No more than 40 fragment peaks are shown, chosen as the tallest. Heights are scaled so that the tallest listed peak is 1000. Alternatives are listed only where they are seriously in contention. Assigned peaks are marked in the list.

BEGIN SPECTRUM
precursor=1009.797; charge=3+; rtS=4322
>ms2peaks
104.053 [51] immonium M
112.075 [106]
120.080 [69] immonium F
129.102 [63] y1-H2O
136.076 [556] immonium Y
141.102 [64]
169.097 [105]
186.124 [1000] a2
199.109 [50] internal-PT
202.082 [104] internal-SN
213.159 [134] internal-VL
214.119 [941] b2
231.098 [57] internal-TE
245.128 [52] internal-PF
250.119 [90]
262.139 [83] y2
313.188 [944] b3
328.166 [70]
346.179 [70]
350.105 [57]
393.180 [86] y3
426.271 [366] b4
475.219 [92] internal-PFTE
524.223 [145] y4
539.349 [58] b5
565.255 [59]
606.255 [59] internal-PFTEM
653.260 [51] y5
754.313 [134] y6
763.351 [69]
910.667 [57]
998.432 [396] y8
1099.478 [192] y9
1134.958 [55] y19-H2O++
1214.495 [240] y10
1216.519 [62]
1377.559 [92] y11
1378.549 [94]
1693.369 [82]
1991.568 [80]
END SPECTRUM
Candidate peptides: {"NVVLIDSM[Oxidation]PTSLSNYYDTPFTEMMDK": "secure, 99%"}
Calculated monoisotopic mass: 3026.3599 Da; Share of listed intensity explained: 85%; Bonds covered: 13 of 25; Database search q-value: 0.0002; Measured neutral mass: 3026.369 Da

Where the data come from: Enzyme: trypsin. Instrument | Q Exactive.